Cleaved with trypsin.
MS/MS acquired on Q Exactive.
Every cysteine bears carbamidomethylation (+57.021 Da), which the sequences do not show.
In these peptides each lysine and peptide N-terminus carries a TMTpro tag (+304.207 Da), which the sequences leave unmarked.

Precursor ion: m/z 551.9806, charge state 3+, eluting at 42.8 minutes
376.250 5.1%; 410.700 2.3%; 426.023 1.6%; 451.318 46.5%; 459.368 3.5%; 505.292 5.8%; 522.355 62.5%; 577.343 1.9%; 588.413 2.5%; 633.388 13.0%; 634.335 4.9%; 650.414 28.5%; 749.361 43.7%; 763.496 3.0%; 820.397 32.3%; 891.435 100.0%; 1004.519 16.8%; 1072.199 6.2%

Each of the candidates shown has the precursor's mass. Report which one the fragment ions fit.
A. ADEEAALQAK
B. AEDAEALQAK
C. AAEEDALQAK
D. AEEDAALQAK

D fits best. Number of matched b and y ions: 9 for A, 9 for B, 8 for C and 11 for D.

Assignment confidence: 0.99
Matched peaks:
mz,ion
376.250,b1
451.318,y1
505.292,b2
522.355,y2
633.388,y3-NH3
634.335,b3
650.414,y3
749.361,b4
763.496,y4
820.397,b5
891.435,b6
1004.519,b7